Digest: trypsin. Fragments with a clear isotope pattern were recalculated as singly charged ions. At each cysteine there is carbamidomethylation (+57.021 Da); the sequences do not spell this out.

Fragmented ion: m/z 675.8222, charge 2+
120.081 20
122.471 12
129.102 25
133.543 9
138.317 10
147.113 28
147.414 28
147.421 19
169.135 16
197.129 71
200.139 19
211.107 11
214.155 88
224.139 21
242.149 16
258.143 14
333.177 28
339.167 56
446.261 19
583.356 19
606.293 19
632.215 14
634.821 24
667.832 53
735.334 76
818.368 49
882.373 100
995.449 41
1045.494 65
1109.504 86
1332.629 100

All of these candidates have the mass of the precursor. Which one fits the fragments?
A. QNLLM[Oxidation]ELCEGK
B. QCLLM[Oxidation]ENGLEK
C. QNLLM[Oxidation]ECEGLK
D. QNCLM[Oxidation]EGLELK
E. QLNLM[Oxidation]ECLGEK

E, sequence QLNLM[Oxidation]ECLGEK.

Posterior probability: 99%
Ions assigned: 147.113: y1, 333.177: y3, 446.261: y4, 606.293: y5, 735.334: y6, 882.373: y7, 995.449: y8, 1109.504: y9, 242.149: b2, 129.102: y1-H2O, 258.143: y2-H2O, 818.368: y7-CH4SO, 1045.494: y9-CH4SO, 224.139: b2-H2O, 339.167: b3-NH3, 214.155: a2